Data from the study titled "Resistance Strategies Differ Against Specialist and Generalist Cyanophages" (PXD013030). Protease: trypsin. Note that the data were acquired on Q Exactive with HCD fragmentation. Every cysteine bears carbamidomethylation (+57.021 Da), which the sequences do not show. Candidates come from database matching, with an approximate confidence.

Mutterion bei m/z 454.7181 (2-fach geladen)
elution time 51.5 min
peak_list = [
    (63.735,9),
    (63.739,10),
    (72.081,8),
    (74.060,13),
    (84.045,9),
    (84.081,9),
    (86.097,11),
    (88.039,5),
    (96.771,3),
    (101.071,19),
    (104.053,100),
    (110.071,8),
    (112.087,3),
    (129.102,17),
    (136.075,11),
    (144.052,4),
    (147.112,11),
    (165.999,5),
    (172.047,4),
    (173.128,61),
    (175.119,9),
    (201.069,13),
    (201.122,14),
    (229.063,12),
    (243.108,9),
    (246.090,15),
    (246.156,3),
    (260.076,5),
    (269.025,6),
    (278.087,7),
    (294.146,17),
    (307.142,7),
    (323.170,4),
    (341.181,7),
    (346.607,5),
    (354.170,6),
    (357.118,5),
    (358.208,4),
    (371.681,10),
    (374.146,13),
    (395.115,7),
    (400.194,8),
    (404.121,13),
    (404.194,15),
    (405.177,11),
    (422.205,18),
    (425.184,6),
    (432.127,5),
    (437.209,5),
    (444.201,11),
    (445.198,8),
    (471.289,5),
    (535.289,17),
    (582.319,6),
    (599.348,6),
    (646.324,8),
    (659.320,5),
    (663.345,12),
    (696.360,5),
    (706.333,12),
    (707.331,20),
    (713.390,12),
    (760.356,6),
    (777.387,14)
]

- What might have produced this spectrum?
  {"MNQIQM[+15.9949]K": 0.99}

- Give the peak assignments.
  84.045 (imm(Q-NH3)), 84.081 (imm(K-NH3)), 86.097 (imm(L/I)), 101.071 (imm(Q)), 104.053 (imm(M)), 129.102 (y1-H2O), 147.112 (y1), 229.063 (b2-NH3), 246.090 (b2), 294.146 (y2), 357.118 (b3-NH3), 358.208 (y3-CH4SO), 374.146 (b3), 404.194 (y3-H2O), 405.177 (y3-NH3), 422.205 (y3), 471.289 (y4-CH4SO), 535.289 (y4), 599.348 (y5-CH4SO), 646.324 (y5-NH3), 663.345 (y5), 713.390 (y6-CH4SO), 760.356 (y6-NH3), 777.387 (y6)

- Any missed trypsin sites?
  No.

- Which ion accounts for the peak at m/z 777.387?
  The m/z 777.387 peak is y6, meaning the last 6 residues (NQIQMK), charge 1+.

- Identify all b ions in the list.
  b2 and b3.

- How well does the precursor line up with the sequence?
  Calc. m/z 454.7201, error -4.3 ppm.